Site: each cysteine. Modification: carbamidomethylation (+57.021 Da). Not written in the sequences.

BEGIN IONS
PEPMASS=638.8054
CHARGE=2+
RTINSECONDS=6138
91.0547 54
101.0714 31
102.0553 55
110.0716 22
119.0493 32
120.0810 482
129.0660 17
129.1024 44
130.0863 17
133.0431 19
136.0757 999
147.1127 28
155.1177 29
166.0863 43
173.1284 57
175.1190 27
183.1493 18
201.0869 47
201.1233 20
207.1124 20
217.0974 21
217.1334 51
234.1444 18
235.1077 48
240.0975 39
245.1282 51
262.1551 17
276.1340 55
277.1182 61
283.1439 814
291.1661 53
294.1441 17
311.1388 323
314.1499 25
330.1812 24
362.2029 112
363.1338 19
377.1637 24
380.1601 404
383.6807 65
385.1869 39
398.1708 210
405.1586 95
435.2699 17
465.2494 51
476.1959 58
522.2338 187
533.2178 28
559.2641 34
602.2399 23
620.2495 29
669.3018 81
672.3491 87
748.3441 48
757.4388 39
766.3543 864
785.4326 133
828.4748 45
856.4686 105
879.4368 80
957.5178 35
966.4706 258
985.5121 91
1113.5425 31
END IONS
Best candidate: YFSLPFCAGSK [firm]
Modifications: only the fixed ones; Monoisotopic mass: 1275.5958 Da; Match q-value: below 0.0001; Protein match: Transmembrane 9 superfamily member (tm9sf3, A0A8C4EPT8); Stretches of unproven order: none
Fragment assignments: 101.0714: AG-CO internal, 120.0810: imm F, 129.0660: AG internal, 129.1024: y1-H2O, 130.0863: y1-NH3, 133.0431: imm C(cam), 136.0757: imm Y, 147.1127: y1, 173.1284: SL-CO internal, 201.1233: SL internal, 207.1124: FS-CO internal, 217.0974: FS-H2O internal, 217.1334: PF-CO internal, 234.1444: y2, 235.1077: FS internal, 245.1282: PF internal, 283.1439: a2, 291.1661: y3, 311.1388: b2, 362.2029: y4, 380.1601: b3-H2O, 383.6807: y7 2+, 398.1708: b3, 405.1586: PFC internal, 476.1959: PFCA internal, 522.2338: y5, 533.2178: PFCAG internal, 620.2495: PFCAGS internal, 669.3018: y6, 748.3441: y7-H2O, 766.3543: y7, 879.4368: y8, 966.4706: y9, 1113.5425: y10

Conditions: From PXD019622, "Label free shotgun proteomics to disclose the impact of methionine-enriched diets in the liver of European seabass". Sample source (organism): Dicentrarchus labrax. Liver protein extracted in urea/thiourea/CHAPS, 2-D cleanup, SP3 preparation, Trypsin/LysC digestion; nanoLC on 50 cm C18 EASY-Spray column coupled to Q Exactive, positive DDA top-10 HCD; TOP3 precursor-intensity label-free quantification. Sample details: material: liver; time: 85 days of feeding. The enzyme used for digestion was trypsin. Note that the instrument was Q Exactive.